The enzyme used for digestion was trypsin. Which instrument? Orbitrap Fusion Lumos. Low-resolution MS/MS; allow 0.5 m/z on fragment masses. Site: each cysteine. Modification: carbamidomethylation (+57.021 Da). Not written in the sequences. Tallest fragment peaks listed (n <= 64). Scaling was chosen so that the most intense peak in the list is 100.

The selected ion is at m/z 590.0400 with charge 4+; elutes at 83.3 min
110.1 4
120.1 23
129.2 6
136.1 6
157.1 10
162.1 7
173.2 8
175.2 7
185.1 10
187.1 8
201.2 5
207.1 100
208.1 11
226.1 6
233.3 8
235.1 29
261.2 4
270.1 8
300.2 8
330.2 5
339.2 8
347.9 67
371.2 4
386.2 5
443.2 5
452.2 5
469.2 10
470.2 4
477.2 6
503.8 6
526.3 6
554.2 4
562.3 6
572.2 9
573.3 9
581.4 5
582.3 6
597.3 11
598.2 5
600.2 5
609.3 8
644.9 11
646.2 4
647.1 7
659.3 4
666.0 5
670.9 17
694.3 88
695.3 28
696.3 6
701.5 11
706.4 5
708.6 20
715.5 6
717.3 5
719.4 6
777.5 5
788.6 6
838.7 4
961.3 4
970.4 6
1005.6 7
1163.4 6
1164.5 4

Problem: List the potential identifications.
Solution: SFIADFTHFKPGDTVPQMYR [99%]

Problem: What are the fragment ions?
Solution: y1 (175.2); y3 (469.2); y4 (597.3); y5 (694.3); y5^2 (347.9); y10^2 (582.3); y13^2 (788.6); y17^2 (1005.6); y17^3 (670.9); y18^3 (708.6); b2 (235.1); y1-H2O (157.1); y3-NH3 (452.2); y10-H2O^2 (573.3); b3-H2O (330.2); a2 (207.1); H immonium (110.1); F immonium (120.1); Y immonium (136.1); y3 M+1 (470.2); y4 M+1 (598.2); y5 M+1 (695.3)

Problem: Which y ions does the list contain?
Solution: y1, y3, y4, y5, y10, y13, y17 and y18.

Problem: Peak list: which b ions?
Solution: b2.

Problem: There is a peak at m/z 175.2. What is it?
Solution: The signal at m/z 175.2 corresponds to y1, namely the last residue (R), charge 1+.

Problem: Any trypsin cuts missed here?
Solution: None.